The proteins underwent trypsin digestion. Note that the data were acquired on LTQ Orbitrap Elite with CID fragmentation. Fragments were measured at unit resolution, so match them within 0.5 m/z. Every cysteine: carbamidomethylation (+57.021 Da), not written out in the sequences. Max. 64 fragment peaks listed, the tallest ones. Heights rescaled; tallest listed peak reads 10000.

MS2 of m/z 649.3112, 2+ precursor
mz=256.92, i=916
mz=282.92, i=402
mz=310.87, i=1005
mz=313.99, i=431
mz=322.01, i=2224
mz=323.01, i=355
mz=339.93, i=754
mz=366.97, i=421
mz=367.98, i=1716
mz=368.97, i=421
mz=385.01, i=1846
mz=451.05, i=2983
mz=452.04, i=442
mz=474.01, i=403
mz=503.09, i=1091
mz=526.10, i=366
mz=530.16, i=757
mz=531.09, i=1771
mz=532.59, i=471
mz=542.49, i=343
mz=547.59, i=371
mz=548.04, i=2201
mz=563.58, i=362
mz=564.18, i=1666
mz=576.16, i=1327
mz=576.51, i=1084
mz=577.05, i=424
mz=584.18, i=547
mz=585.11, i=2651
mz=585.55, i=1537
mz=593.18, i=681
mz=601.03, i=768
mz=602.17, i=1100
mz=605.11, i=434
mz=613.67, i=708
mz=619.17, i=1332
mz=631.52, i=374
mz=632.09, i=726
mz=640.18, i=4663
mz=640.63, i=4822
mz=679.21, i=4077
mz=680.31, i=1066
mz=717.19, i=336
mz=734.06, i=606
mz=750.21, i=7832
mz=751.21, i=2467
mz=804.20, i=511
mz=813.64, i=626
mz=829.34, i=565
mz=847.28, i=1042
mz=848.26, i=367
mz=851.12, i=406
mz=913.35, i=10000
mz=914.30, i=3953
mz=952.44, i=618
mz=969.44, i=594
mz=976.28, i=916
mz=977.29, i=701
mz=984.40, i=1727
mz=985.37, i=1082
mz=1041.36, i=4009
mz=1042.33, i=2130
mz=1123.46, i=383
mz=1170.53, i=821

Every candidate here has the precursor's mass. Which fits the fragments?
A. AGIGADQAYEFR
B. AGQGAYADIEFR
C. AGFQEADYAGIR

B - AGQGAYADIEFR. The b and y ion matches total 8 for A, 19 for B and 3 for C.

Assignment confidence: 0.99
Interpreted peaks: 256.92 b_3, 313.99 b_4, 322.01 y_2, 366.97 b_5-H2O, 367.98 b_5-NH3, 368.97 b_5-NH3 iso1, 385.01 b_5, 451.05 y_3, 452.04 y_3 iso1, 530.16 b_6-H2O, 531.09 b_6-NH3, 548.04 b_6, 564.18 y_4, 576.16 y_10-H2O++, 585.11 y_10++, 602.17 b_7-NH3, 613.67 y_11++, 619.17 b_7, 640.18 precursor-H2O++, 679.21 y_5, 680.31 y_5 iso1, 717.19 b_8-NH3, 734.06 b_8, 750.21 y_6, 751.21 y_6 iso1, 829.34 b_9-H2O, 847.28 b_9, 848.26 b_9 iso1, 913.35 y_7, 914.30 y_7 iso1, 976.28 b_10, 977.29 b_10 iso1, 984.40 y_8, 985.37 y_8 iso1, 1041.36 y_9, 1042.33 y_9 iso1, 1123.46 b_11